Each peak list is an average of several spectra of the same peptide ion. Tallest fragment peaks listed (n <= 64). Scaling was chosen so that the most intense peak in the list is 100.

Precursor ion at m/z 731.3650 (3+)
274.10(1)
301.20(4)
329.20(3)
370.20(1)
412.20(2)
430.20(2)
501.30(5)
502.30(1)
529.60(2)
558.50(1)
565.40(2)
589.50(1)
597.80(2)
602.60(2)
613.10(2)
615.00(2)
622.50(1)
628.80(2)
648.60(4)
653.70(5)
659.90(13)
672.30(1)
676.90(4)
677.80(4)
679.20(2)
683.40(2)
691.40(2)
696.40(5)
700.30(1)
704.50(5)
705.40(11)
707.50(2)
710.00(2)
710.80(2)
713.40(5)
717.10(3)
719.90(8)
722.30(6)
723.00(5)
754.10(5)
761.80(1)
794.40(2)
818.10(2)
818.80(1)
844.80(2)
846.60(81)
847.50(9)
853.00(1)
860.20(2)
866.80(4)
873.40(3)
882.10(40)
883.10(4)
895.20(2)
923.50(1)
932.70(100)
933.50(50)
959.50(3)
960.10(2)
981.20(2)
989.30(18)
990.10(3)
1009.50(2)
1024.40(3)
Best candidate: SGAITAGQVDSFVSHFPLC(+57.02)AK [99%]
Molecular formula: C97H150N26O30S
Calculated mass: 2191.0732 Da
Share of listed intensity explained: 59%
Bond coverage: 8 of 20
Protein match: DNA primase large subunit (spp2, O74761)
Species: Schizosaccharomyces pombe
Residues the ladder does not order: S1-A3, D10-V13, S14-K21
Peaks accounted for: [(329.20, "b4+"), (501.30, "b6+"), (502.30, "b6+ iso1"), (659.90, "y18+++"), (704.50, "y12++"), (754.10, "y13++"), (818.10, "y14++"), (846.60, "y15++"), (882.10, "y16++"), (932.70, "y17++"), (959.50, "y8+"), (989.30, "y18++")]

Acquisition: In terms of species, the sample is from Schizosaccharomyces pombe. Ion dissociation was performed by CID. Fragment masses are of low resolution, good to about 0.5 m/z.